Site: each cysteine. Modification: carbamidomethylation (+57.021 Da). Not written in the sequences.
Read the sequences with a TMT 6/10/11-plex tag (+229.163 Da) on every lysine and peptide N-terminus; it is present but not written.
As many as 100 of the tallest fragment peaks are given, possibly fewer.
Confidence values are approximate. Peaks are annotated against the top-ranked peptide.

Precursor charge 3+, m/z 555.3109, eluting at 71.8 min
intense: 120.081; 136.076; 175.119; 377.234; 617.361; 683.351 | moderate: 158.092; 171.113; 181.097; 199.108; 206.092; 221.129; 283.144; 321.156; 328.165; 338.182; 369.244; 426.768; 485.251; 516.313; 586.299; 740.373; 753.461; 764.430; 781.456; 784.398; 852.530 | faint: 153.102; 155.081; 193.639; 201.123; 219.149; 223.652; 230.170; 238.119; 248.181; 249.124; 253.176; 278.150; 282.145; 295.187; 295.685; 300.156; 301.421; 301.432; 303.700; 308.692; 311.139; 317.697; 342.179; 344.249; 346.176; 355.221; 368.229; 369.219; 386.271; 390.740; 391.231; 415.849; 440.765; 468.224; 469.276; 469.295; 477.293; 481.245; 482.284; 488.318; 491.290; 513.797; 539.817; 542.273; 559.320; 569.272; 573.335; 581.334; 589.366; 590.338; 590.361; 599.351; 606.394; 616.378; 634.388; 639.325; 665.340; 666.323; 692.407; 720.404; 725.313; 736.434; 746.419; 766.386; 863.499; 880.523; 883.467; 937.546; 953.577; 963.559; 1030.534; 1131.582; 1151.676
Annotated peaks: imm. F at 120.081, imm. Y at 136.076, y1-NH3 at 158.092, internal TP-CO at 171.113, y1 at 175.119, internal TP-H2O at 181.097, b1(2+) at 193.639, internal TP at 199.108, internal VT at 201.123, internal FT-CO at 221.129, intact tag at 230.170, internal FT at 249.124, internal TPT-H2O at 282.145, internal FY-CO at 283.144, internal TPT at 300.156, b3-H2O(2+) at 308.692, internal FY at 311.139, b3(2+) at 317.697, y2-NH3 at 321.156, internal PTF-H2O at 328.165, y2 at 338.182, y5(2+) at 342.179, internal PTF at 346.176, b1 at 386.271, b4(2+) at 391.231, b5(2+) at 440.765, y3-NH3 at 468.224, b6-H2O(2+) at 482.284, y3 at 485.251, b6(2+) at 491.290, b2-NH3 at 516.313, b7(2+) at 539.817, y4-NH3 at 569.272, b8-H2O(2+) at 581.334, y4 at 586.299, b8(2+) at 590.338, a3 at 606.394, b3-H2O at 616.378, b3-NH3 at 617.361, b3 at 634.388, y5-H2O at 665.340, y5-NH3 at 666.323, y5 at 683.351, a4 at 753.461, b4-NH3 at 764.430, y6-H2O at 766.386, b4 at 781.456, y6 at 784.398, a5 at 852.530, b5-NH3 at 863.499, b5 at 880.523, y7 at 883.467, b6-H2O at 963.559, y8 at 1030.534, y9 at 1131.582
Proposed sequence: RFTFVTPTFYR (prob. 99%)
Molecular formula: C78[13C]4H119N18[15N]O18
Calculated monoisotopic mass: 1662.9085 Da
Precursor error: +1.4 ppm
Matched intensity: 73%
Bonds covered: 10 of 10
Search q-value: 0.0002
Species: Mus musculus
Precursor neutral mass: 1662.911 Da
Order not fixed by the main ion series: none

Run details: Sampled organism(s): Mus musculus. The sample: run type: fraction series; material: hippocampus; time: 12 months of age; extract: RIPA-insoluble fraction (8 M urea, 2% SDS); tmt mix: wild type and N40K transgenic; fraction: 33. The digestion used trypsin. Fragmentation was carried out by HCD, with Q Exactive HF as the instrument.